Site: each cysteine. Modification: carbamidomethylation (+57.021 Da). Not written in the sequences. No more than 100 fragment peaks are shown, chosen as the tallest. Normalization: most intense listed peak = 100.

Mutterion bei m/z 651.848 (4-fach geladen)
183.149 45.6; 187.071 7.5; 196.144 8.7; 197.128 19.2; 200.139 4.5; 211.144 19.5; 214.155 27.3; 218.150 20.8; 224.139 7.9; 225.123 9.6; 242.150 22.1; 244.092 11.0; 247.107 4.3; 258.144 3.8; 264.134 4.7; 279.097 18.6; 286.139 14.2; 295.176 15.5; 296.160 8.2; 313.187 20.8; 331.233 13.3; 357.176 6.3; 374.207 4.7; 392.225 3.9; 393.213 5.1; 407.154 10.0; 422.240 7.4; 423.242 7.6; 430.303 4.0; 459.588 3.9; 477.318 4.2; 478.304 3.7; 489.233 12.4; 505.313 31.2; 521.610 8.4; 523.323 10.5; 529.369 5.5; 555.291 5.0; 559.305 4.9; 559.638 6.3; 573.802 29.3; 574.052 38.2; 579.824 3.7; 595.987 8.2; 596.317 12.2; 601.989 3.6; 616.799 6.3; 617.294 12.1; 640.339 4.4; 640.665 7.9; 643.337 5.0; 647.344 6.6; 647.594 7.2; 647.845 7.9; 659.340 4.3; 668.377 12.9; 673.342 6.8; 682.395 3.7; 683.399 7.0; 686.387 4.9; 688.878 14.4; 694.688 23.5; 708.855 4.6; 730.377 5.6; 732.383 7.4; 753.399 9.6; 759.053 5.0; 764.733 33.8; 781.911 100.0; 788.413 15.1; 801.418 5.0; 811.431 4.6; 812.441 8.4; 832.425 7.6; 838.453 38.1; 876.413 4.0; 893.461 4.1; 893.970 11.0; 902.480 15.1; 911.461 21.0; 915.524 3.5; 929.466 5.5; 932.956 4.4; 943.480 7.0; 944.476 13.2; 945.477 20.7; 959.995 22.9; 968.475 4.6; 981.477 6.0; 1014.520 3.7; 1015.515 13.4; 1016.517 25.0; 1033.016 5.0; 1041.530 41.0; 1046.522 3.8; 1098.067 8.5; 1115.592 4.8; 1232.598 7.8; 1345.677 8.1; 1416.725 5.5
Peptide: QLAPIYDQLGEAFKDRDDVVIAK
Certainty: very high, 99%
Other candidates: n/a
Modified residues: none | Elemental formula: C117H186N30O37 | Calculated monoisotopic mass: 2603.3595 Da | Bond coverage: 16 of 22 | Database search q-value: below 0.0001 | Precursor neutral mass: 2603.363 Da
Interpreted peaks: [(218.150, "y2"), (331.233, "y3"), (430.303, "y4"), (529.369, "y5"), (915.524, "y8"), (579.824, "y10++"), (688.878, "y12++"), (459.588, "y12+++"), (753.399, "y13++"), (781.911, "y14++"), (521.610, "y14+++"), (838.453, "y15++"), (559.305, "y15+++"), (902.480, "y16++"), (601.989, "y16+++"), (959.995, "y17++"), (640.339, "y17+++"), (1041.530, "y18++"), (694.688, "y18+++"), (1098.067, "y19++"), (732.383, "y19+++"), (764.733, "y20+++"), (573.802, "y20++++"), (788.413, "y21+++"), (242.150, "b2"), (313.187, "b3"), (523.323, "b5"), (686.387, "b6"), (801.418, "b7"), (929.466, "b8"), (200.139, "y2-H2O"), (893.970, "y16-NH3++"), (1033.016, "y18-NH3++"), (224.139, "b2-H2O"), (225.123, "b2-NH3"), (295.176, "b3-H2O"), (296.160, "b3-NH3"), (392.225, "b4-H2O"), (393.213, "b4-NH3"), (505.313, "b5-H2O"), (668.377, "b6-H2O"), (911.461, "b8-H2O"), (214.155, "a2"), (647.344, "precursor-H2O++++"), (647.594, "precursor-NH3++++"), (183.149, "internal PI-CO"), (187.071, "internal GE"), (211.144, "internal PI"), (244.092, "internal DQ"), (279.097, "internal YD"), (357.176, "internal DQL"), (374.207, "internal PIY"), (407.154, "internal YDQ"), (489.233, "internal PIYD"), (617.294, "internal PIYDQ"), (730.377, "internal PIYDQL"), (559.638, "y15+++ 13C"), (574.052, "y20++++ 13C"), (647.845, "precursor-NH3++++ 13C")]

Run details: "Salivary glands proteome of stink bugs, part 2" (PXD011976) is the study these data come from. Sample origin: Nezara viridula. Proteolytic enzyme: trypsin. Measured on Q Exactive Plus.